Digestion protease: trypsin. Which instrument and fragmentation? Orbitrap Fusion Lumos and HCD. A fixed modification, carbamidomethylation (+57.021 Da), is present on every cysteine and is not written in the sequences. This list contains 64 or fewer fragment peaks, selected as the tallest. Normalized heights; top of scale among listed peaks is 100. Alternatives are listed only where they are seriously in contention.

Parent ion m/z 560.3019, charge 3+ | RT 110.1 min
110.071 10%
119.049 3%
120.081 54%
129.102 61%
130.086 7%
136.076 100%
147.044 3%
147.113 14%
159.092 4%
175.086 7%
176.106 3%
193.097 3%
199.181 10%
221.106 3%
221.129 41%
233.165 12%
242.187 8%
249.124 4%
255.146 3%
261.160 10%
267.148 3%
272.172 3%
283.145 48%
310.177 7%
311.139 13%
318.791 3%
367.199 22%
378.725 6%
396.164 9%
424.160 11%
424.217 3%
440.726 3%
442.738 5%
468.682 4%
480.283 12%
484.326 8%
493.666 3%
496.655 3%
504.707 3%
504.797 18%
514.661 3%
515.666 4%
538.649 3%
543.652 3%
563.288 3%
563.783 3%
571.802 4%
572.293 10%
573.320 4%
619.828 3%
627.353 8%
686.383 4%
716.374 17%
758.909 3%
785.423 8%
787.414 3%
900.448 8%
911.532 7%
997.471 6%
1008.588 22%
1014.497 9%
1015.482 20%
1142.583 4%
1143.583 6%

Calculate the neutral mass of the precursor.
Computed: 1677.884 Da. Method: (m/z − 1.00728) × 3.

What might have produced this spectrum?
YFLLKNDGTFIGYK (confidence 0.99)

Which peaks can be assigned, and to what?
136.076 -> imm. Y | 129.102 -> y1-H2O | 120.081 -> imm. F | 283.145 -> a2 | 221.129 -> int(TF-CO) | 367.199 -> y3 | 147.113 -> y1 | 311.139 -> b2 | 233.165 -> int(FL-CO) | 480.283 -> y4 | 261.160 -> int(FL) | 1014.497 -> y9 | 785.423 -> y7 | 900.448 -> y8 | 242.187 -> int(LK) | 627.353 -> y5 | 130.086 -> y1-NH3 | 310.177 -> y2 | 997.471 -> y9-NH3 | 249.124 -> int(TF) | 571.802 -> y10 2+ | 1142.583 -> y10 | 563.288 -> y10-NH3 2+ | 619.828 -> y11-NH3 2+ | 424.217 -> b3

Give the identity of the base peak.
At m/z 136.076: imm. Y, corresponding to the immonium ion of tyrosine.

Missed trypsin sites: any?
1 left uncut: after K5.

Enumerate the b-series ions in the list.
b2 and b3.